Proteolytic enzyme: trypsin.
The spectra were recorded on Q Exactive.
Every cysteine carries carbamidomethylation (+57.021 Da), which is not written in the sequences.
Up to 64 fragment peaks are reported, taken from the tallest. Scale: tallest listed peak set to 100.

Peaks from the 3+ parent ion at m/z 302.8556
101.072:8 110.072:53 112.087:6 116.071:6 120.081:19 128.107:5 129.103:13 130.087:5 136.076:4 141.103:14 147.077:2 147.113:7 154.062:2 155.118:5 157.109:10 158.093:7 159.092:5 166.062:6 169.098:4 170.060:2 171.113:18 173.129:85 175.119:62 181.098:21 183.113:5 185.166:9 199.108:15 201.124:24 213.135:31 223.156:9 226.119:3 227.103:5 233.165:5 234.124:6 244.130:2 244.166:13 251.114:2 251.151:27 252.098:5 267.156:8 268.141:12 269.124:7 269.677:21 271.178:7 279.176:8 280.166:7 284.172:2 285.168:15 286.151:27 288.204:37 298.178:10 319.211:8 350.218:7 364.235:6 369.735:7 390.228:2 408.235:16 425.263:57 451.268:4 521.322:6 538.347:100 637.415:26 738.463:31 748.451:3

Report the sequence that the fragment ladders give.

At charge 3+, a precursor m/z of 302.8556 gives a neutral mass of 905.545 Da.

y series (read from the C-terminus; start 19.018, water plus a proton):
y1 175.119: +156.101 = R
y2 288.204: +113.085 = L/I
y3 425.263: +137.059 = H
y4 538.347: +113.084 = L/I
y5 637.415: +99.068 = V
y6 738.463: +101.048 = T
MH+ exceeds the last y ion by 168.09, corresponding to maybe A + P; order not shown

So far the sequence reads (168.09 Da)TVLHLR, with masses in place of the unread parts. L = Leu or Ile.

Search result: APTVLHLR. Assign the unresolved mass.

168.09 = AP (calculated 168.090)
Whole peptide: calculated 905.545 Da, measured 905.545.

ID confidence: confident, 99%
Assignments: 110.072: immonium H; 112.087: immonium R-17; 141.103: a2; 157.109: y1-18; 158.093: y1-17; 169.098: b2; 171.113: int(PT-28); 173.129: int(TV-28); 175.119: y1; 181.098: int(PT-18); 183.113: int(TV-18); 199.108: int(PT); 201.124: int(TV); 213.135: y3^2+; 223.156: int(LH-28); 251.151: int(LH); 269.677: y4^2+; 271.178: y2-17; 279.176: y7^3+; 280.166: int(PTV-18); 288.204: y2; 298.178: int(PTV); 319.211: y5^2+; 350.218: int(VLH); 364.235: int(LHL); 369.735: y6^2+; 408.235: y3-17; 425.263: y3; 451.268: int(TVLH); 521.322: y4-17; 538.347: y4; 637.415: y5; 738.463: y6